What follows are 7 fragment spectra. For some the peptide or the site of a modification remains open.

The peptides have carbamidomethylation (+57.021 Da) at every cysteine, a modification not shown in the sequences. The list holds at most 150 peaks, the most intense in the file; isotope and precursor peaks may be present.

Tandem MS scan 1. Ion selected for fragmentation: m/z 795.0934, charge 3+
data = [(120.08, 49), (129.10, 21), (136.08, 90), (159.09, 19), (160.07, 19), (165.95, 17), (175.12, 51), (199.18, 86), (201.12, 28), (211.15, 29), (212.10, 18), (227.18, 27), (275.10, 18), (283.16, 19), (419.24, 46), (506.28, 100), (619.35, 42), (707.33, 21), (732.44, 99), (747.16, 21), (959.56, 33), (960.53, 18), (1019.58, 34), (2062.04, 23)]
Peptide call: LIEYGIMPATCISSIILSPFR at M+2
Confidence: 0.90
Annotation: 506.28 y4; 732.44 y6; 136.08 Imm-Y; 199.18 a2; 175.12 y1; 120.08 Imm-F; 419.24 y3; 619.35 y5; 1019.58 y9; 201.12 int IS; 227.18 b2

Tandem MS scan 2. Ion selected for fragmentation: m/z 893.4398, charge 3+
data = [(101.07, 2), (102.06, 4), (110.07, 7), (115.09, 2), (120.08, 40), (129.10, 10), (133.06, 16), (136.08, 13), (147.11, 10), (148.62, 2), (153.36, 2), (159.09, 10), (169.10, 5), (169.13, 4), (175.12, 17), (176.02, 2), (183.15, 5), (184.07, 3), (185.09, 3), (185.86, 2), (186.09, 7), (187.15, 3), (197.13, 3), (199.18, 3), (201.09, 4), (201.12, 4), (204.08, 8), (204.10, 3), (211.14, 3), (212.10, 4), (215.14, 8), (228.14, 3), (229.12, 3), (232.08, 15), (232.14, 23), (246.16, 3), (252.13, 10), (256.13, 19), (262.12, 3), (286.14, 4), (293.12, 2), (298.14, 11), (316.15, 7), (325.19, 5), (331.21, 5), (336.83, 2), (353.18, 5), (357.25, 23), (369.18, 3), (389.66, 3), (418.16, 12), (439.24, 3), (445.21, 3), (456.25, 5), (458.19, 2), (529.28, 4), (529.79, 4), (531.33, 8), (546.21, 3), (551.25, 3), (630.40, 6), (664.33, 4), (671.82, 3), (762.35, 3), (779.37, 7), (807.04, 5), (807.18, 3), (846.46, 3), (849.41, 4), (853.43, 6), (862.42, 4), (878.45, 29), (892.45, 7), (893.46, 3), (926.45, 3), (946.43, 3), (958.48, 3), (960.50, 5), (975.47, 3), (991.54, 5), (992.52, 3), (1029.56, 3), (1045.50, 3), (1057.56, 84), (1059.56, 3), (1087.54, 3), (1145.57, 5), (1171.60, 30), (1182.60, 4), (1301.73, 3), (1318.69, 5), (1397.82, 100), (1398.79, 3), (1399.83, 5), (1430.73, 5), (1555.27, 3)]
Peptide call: CAWQLADTVLNSFNPNSEVSLVGR at M+1
Confidence: 0.95
Annotation: 1057.56 y10; 120.08 Imm-F; 1171.60 y11; 232.14 y2; 175.12 y1; 232.08 b2; 418.16 b3; 298.14 int DTV-H2O; 159.09 Imm-W; 531.33 y5; 204.08 a2; 316.15 int DTV; 630.40 y6; 1318.69 y12; 960.50 y9; 331.21 y3; 529.28 y10++; 102.06 Imm-E; 846.46 y8; 546.21 b4; 101.07 Imm-Q

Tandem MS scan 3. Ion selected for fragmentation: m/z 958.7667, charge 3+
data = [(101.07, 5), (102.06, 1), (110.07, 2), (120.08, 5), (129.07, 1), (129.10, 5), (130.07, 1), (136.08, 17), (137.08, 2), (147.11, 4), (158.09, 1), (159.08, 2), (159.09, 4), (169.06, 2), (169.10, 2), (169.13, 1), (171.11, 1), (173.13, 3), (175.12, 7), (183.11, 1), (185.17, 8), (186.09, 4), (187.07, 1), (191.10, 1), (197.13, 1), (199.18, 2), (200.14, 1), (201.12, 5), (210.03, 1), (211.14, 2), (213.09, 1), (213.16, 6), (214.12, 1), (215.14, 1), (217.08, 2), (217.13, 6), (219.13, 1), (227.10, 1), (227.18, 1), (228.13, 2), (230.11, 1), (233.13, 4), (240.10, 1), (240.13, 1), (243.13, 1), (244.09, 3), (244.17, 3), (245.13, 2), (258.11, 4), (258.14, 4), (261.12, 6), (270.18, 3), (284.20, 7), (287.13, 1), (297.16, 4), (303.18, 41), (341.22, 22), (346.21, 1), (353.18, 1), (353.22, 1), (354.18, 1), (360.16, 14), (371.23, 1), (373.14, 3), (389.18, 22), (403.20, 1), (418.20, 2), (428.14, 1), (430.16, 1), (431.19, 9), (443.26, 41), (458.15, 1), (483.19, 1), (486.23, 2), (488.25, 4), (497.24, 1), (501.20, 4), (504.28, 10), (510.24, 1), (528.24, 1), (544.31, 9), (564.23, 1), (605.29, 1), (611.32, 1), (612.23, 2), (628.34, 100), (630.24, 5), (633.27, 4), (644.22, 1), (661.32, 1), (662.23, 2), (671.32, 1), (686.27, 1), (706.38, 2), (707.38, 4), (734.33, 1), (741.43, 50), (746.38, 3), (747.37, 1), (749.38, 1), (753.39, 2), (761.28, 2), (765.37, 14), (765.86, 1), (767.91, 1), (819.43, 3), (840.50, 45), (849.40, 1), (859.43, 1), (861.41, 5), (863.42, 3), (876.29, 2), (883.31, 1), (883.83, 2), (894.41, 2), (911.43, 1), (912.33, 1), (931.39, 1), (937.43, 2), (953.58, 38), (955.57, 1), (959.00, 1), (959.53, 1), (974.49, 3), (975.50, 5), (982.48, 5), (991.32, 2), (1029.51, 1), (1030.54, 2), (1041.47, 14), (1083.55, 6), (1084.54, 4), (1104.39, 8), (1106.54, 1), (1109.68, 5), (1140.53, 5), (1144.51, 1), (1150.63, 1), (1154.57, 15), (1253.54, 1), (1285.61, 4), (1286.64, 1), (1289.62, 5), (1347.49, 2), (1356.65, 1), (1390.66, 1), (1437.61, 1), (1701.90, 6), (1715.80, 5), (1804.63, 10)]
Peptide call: AGEDGAEMDDLGGESDDTGVLVIPLDQR
Confidence: 0.99
Precursor error: -3.1 ppm
Annotation: 628.34 y5; 741.43 y6; 840.50 y7; 303.18 y2; 953.58 y8; 1804.63 b19-H2O; 185.17 int VL-CO; 175.12 y1; 213.16 int VL; 101.07 a2; 630.24 b7; 1109.68 y10; 258.11 b3; 258.14 int TGV; 501.20 b6; 244.09 int DQ; 373.14 b4; 270.18 int GVL; 991.32 b10; 761.28 b8; 159.08 int TG; 169.06 int GE-H2O; 418.20 y3; 217.08 int ES; 1347.49 b14; 612.23 b7-H2O; 211.14 int IP; 228.13 int LGG; 876.29 b9; 187.07 int GE; 129.07 b2; 240.10 b3-H2O; 430.16 b5; 611.32 y5-NH3; 171.11 int LG; 483.19 b6-H2O; 102.06 Imm-E; 240.13 int TGV-H2O; 230.11 a3; 158.09 y1-NH3

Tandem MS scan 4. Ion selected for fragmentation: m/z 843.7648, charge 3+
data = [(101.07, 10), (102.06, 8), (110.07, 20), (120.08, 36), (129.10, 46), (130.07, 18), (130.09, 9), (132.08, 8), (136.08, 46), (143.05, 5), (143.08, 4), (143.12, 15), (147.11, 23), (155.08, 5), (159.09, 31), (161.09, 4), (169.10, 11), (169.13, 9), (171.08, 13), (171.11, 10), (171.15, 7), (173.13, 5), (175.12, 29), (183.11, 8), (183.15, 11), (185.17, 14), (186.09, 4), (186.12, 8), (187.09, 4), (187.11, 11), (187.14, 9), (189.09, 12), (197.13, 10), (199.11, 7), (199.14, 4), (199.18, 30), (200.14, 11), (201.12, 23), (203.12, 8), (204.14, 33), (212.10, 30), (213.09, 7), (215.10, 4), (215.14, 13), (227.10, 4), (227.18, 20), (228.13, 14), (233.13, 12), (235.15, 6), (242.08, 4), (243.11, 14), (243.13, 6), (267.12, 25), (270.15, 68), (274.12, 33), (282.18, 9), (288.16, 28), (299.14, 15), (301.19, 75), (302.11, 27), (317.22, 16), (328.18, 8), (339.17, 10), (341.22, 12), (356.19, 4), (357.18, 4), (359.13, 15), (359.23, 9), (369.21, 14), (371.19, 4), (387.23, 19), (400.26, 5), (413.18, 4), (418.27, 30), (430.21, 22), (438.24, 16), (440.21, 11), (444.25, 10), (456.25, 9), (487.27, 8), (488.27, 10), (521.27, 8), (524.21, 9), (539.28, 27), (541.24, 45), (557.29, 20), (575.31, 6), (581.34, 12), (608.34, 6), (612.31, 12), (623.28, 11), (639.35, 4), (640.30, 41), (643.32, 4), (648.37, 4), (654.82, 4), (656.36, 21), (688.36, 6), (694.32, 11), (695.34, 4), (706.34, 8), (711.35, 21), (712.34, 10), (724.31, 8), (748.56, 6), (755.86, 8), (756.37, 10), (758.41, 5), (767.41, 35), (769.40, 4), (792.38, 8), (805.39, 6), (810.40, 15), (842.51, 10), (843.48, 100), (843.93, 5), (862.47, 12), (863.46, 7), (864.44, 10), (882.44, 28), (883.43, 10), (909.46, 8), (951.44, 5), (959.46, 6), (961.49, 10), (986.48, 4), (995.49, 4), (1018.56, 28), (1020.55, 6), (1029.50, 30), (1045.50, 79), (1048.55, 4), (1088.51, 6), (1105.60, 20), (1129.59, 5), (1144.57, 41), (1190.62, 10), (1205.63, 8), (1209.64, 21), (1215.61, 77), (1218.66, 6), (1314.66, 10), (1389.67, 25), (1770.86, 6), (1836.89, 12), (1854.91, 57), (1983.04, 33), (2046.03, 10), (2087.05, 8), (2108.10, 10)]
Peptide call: STVVTSVPNSGGQVAVYDWYTLGK at M+1
Confidence: 0.99
Annotation: 1045.50 y8; 1215.61 y10; 270.15 b3-H2O; 1854.91 y17; 129.10 y1-H2O; 136.08 Imm-Y; 541.24 int PNSGGQ; 1144.57 y9; 767.41 y6; 204.14 y2; 159.09 Imm-W; 418.27 y4; 882.44 y7; 288.16 b3; 147.11 y1; 201.12 y4-NH3++; 656.36 b7-H2O; 557.29 b6-H2O; 387.23 b4; 317.22 y3; 299.14 int PNS; 369.21 b4-H2O; 243.11 int GGQ; 171.08 b2-H2O; 189.09 b2; 581.34 y5; 1836.89 y17-H2O; 187.11 y2-NH3; 101.07 Imm-Q; 488.27 b5; 130.09 y1-NH3; 359.23 a4; 186.12 y2-H2O; 575.31 b6; 400.26 y4-H2O; 161.09 a2; 413.18 int PNSGG; 356.19 int GQVA

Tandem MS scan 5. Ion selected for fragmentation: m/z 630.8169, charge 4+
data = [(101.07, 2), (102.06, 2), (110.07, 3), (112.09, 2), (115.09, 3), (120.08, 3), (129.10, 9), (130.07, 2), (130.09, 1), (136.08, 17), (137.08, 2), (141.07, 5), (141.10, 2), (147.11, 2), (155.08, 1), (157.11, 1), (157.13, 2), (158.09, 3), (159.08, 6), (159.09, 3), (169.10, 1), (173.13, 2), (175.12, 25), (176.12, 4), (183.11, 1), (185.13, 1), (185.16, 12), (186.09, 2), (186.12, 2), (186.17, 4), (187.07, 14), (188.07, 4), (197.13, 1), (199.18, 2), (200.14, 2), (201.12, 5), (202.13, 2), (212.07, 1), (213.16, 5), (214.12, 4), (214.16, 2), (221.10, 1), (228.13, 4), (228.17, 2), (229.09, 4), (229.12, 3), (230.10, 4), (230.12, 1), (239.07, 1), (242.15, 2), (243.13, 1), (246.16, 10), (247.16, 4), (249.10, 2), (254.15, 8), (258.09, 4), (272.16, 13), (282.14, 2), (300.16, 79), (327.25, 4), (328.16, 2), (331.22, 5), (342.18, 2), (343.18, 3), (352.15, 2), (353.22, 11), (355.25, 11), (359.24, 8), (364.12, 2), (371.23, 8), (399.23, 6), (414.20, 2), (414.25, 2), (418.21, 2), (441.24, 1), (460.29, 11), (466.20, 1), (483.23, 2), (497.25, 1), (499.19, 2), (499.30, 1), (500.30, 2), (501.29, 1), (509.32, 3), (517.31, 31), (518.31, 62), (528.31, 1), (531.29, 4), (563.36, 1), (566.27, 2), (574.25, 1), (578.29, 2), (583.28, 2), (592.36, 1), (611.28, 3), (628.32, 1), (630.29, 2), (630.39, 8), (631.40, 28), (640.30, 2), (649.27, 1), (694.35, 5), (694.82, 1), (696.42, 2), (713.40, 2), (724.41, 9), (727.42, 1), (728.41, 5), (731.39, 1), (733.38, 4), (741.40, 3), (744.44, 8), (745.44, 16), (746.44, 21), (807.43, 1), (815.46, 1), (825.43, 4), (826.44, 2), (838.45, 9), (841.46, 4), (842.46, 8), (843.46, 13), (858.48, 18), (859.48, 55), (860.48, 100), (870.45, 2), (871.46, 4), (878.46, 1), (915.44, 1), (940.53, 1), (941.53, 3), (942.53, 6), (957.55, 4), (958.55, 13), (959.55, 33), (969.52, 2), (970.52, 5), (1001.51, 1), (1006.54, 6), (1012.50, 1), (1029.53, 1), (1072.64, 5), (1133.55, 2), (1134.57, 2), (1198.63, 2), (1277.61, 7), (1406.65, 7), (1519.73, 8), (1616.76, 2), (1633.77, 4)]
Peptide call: no confident match

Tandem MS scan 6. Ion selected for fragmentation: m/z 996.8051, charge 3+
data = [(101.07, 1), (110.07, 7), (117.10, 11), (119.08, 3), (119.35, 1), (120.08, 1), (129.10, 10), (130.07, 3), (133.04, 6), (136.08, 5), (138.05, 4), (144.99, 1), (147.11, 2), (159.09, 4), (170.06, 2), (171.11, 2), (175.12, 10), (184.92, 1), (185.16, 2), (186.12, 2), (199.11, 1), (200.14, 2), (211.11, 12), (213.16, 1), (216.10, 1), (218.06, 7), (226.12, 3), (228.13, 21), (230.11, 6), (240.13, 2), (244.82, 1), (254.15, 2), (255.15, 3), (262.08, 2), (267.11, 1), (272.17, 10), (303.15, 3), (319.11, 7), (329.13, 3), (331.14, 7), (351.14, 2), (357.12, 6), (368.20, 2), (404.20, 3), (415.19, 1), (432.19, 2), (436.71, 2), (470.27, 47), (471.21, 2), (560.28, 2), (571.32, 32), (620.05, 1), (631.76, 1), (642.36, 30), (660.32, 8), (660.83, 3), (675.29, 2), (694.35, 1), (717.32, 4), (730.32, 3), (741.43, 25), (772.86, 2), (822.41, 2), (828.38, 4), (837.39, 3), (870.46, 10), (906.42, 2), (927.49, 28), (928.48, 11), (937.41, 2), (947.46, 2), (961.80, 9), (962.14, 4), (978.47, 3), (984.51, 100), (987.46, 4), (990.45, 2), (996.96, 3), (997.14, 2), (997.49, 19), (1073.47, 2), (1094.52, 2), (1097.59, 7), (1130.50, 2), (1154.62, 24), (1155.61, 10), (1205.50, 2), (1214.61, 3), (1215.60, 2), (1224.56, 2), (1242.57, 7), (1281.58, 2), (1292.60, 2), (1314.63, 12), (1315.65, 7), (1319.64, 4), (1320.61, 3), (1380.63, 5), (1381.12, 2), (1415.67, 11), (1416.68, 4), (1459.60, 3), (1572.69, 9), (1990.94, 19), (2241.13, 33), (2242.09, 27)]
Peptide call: VQSAAMETHSSICGITCGLGGEVATPTPR at M+1
Confidence: 0.99
Annotation: 984.51 y10; 470.27 y4; 571.32 y5; 642.36 y6; 927.49 y9; 741.43 y7; 1154.62 y12; 228.13 b2; 211.11 b2-NH3; 1314.63 y13; 272.17 y2; 175.12 y1; 870.46 y8; 1572.69 b15; 110.07 Imm-H; 331.14 int ICG; 1242.57 b12; 218.06 int CG; 319.11 int TCG; 1097.59 y11; 133.04 Imm-C(cam); 230.11 int SAA; 1380.63 y27++; 717.32 b7; 828.38 b16-H2O++; 837.39 b16++; 730.32 b14++; 255.15 y2-NH3; 432.19 int CGIT; 200.14 a2; 171.11 int GI; 262.08 int TC; 1224.56 b12-H2O; 1292.60 y25-H2O++; 368.20 b4-H2O; 937.41 b9-H2O; 101.07 Imm-Q; 199.11 int TP; 216.10 int QS

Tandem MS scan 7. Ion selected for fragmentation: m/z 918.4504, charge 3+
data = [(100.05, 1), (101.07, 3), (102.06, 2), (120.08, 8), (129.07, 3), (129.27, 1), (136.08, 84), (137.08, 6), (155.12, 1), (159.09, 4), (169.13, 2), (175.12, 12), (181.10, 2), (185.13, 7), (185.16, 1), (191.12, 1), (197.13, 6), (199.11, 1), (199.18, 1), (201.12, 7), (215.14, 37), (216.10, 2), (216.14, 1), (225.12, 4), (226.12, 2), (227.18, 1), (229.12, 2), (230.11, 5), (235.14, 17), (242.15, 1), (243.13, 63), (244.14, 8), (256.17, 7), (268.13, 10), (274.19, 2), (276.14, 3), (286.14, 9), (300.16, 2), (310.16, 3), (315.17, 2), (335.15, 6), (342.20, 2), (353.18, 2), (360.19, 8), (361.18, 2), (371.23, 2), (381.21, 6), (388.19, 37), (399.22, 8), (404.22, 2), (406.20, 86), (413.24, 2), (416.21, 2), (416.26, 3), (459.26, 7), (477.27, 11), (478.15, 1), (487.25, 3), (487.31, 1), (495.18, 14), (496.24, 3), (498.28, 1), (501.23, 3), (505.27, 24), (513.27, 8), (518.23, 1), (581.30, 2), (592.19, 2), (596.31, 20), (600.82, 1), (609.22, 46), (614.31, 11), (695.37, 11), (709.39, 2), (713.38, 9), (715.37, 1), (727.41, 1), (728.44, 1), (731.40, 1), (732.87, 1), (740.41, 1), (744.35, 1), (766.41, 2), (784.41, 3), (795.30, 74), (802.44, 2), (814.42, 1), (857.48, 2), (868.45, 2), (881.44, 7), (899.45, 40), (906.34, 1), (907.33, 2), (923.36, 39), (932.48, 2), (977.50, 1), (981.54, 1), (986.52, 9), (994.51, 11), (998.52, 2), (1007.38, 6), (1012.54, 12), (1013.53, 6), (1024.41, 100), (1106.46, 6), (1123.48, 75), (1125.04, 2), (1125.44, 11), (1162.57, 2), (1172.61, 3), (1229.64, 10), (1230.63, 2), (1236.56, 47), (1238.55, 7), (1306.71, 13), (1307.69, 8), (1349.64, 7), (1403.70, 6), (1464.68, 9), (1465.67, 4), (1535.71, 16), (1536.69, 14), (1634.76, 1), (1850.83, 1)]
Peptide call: EIYVPTSINTVADIIVTQWNCCR at M+1
Confidence: 0.60
Next best: EIYVPTSIN[+0.9840]TVADIIVTQWNCCR - 0.40
The extra dalton could be deamidation or an isotope peak.
Annotation (top candidate): 1024.41 y7; 406.20 b3; 136.08 Imm-Y; 1123.48 y8; 795.30 y5; 243.13 b2; 1236.56 y9; 609.22 y4; 923.36 y6; 215.14 a2; 388.19 b3-H2O; 505.27 b4; 1535.71 y12; 495.18 y3; 175.12 y1; 614.31 int PTSINT; 477.27 a4; 268.13 int PTS-H2O; 286.14 int PTS; 1464.68 y11; 360.19 int YVP; 513.27 int PTSIN; 399.22 int PTSI; 244.14 b2 iso1; 1349.64 y10; 201.12 int SI; 1403.70 b13; 197.13 int VP; 1007.38 y7-NH3; 137.08 Imm-Y iso1; 1106.46 y8-NH3; 335.15 y2; 230.11 int TQ; 225.12 b2-H2O; 159.09 Imm-W; 487.25 b4-H2O; 101.07 Imm-Q; 592.19 y4-NH3; 102.06 a1; 216.10 int NT; 342.20 int DII; 413.24 int ADII; 181.10 int PT-H2O; 315.17 int SIN; 300.16 int ADI; 169.13 int VP-CO; 229.12 int DI; 199.11 int PT; 906.34 y6-NH3; 1634.76 y13; 227.18 int II; 478.15 y3-NH3; 199.18 int II-CO; 216.14 a2 iso1

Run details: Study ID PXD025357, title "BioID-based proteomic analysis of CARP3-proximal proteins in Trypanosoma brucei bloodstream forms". Species of origin: Trypanosoma brucei. The protease here was trypsin. Instrument | Q Exactive. These are deconvoluted peaks, so an ion of higher charge, the precursor included, can appear at its 1+ m/z.